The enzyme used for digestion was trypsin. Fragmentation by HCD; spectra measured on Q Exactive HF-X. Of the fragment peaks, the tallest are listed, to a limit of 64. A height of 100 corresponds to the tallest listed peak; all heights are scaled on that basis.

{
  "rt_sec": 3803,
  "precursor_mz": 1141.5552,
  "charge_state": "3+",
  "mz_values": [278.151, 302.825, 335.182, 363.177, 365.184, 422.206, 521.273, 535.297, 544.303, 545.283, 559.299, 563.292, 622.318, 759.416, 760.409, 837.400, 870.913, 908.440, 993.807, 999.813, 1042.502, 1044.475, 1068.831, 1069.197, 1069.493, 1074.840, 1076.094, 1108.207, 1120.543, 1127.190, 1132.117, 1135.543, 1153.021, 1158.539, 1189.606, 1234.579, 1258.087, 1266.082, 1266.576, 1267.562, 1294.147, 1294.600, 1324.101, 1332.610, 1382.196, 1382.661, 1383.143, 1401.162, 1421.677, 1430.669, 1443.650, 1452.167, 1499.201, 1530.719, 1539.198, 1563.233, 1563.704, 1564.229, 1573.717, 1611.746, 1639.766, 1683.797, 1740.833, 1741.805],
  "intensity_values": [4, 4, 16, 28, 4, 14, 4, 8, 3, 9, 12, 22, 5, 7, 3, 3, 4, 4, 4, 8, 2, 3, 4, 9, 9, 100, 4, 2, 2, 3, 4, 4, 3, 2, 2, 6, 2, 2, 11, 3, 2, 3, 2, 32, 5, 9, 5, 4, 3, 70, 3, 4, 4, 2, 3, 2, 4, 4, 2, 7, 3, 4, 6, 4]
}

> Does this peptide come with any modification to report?
Modifications to report: none.

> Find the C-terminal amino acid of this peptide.
Lysine (K).

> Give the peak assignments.
y2 (278.15) | y3 (365.18) | y4 (422.21) | y5 (521.27) | y6 (622.32) | y8 (837.40) | y9 (908.44) | y15 (1683.80) | y16 (1740.83) | y16 2+ (870.91) | y21 2+ (1153.02) | y22 2+ (1234.58) | y24 2+ (1332.61) | y26 2+ (1430.67) | y27 2+ (1499.20) | y29 2+ (1563.23) | y30 2+ (1611.75) | y30 3+ (1074.84) | b6 (563.29) | b8 (759.42) | b12 (1189.61) | b23 2+ (1258.09) | b26 2+ (1401.16) | y24-NH3 2+ (1324.10) | y26-H2O 2+ (1421.68) | b6-H2O (545.28) | b20-NH3 2+ (1042.50) | b21-NH3 2+ (1120.54) | b30-H2O 2+ (1564.23) | a6 (535.30) | p-H2O 3+ (1135.54) | internal PGAH (363.18)

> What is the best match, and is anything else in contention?
  TVPGAHPVPVYAFSMQGPTYREEASQTVGSMK, high, 99%